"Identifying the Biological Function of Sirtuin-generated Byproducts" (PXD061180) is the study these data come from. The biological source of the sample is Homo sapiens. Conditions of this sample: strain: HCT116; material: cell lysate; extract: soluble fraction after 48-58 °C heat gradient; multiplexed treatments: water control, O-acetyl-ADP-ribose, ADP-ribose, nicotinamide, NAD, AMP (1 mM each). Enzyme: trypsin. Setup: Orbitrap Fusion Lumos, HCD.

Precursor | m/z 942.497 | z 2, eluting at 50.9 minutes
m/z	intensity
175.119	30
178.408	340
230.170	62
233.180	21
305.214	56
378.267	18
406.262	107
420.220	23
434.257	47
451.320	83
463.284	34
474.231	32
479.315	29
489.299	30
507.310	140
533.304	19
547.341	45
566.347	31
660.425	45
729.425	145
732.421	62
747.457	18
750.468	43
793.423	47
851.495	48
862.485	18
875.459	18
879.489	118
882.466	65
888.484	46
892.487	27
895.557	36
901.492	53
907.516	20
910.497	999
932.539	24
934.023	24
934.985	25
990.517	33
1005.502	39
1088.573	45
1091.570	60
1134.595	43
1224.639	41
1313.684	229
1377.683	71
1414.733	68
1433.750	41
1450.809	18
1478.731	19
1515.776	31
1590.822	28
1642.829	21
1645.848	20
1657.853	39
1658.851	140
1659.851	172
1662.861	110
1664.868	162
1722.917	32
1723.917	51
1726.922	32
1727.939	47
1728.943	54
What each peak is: {"parent-64^2+": 910.497, "y12-64": 1313.684, "y7-64": 729.425, "b2": 507.310, "b5": 879.489, "b1": 406.262, "y12": 1377.683, "y13-64": 1414.733, "b4": 732.421, "b7": 1091.570, "tag ion": 305.214, "a5": 851.495, "y7": 793.423, "y10-64": 1088.573, "y9": 1005.502, "y1": 175.119, "b2-18": 489.299, "a2": 479.315, "y4": 420.220, "y13": 1478.731, "y5": 533.304, "a1": 378.267}
Leading candidate: (tmtpro)-TTPQFPDM(ox)ILSASR
Est. probability: 99%
Elemental formula: C76[13C]7H135N19[15N]2O26S | Share of listed intensity explained: 51% | Bond coverage: 8 of 13 | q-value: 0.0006 | From protein: Small ribosomal subunit protein RACK1 (RACK1, P63244) | Species: Homo sapiens | Precursor neutral mass: 1882.979 Da | Termini: one end was not made by the enzyme | Order not shown by the fragments: P3-Q4, P6-D7, M8-I9, S11-S13